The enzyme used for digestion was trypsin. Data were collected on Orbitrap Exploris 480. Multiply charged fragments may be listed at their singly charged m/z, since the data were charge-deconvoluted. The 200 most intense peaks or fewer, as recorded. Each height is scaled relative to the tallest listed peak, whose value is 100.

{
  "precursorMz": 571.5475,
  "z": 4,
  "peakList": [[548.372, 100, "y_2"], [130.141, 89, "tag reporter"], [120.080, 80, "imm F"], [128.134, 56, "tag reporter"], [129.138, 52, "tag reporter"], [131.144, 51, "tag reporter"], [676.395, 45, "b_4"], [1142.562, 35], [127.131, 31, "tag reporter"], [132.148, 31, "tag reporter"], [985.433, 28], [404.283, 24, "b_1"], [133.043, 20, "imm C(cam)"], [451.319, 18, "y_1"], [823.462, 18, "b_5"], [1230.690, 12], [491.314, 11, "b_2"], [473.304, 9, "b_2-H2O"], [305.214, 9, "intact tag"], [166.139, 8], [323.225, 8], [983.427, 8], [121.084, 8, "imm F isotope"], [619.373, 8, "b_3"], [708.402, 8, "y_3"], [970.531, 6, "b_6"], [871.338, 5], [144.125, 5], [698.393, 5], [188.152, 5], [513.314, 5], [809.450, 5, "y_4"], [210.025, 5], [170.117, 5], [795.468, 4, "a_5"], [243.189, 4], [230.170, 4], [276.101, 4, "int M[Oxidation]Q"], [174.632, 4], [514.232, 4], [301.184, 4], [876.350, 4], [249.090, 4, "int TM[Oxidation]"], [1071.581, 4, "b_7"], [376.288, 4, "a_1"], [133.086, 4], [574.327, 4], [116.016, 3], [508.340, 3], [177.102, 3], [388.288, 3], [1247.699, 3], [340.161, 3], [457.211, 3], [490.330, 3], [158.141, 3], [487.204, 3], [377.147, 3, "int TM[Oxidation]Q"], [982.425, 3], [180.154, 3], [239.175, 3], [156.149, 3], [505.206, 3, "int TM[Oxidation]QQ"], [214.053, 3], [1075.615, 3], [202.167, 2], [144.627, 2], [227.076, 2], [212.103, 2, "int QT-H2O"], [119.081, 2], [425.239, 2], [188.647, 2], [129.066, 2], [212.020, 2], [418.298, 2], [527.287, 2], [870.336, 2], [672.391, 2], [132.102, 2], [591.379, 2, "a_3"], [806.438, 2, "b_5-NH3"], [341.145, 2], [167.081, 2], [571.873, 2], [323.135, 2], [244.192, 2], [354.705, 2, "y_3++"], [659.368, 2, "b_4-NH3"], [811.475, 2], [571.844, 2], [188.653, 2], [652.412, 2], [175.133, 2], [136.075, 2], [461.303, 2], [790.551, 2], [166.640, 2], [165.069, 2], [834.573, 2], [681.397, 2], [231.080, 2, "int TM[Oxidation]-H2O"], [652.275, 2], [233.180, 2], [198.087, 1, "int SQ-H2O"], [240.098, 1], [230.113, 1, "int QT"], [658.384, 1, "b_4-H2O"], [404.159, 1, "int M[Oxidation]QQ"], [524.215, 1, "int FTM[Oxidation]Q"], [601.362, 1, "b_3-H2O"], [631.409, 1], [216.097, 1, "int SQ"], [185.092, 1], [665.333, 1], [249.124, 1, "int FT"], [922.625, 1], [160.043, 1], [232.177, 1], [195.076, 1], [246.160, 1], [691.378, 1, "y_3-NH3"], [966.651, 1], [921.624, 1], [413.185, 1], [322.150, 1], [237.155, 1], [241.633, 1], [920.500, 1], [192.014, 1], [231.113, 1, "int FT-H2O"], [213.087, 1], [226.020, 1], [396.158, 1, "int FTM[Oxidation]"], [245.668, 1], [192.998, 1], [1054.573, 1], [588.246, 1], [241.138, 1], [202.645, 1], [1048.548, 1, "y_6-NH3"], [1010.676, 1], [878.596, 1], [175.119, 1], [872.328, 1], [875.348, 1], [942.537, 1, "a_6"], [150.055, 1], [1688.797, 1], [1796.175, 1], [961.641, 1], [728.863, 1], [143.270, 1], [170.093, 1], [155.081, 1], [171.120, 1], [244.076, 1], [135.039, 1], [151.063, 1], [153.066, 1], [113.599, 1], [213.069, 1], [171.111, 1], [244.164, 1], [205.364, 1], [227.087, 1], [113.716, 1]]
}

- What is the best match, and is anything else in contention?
  [TMTpro]-VSQGFFTM[Oxidation]QQTC[Carbamidomethyl]PK[TMTpro]
Posterior probability: 0.99

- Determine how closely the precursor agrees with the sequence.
  We calculate m/z 571.5494, so the error is -3.3 ppm.

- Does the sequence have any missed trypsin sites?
  No, none.

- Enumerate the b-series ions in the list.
  b1, b2, b3, b4, b5, b6 and b7.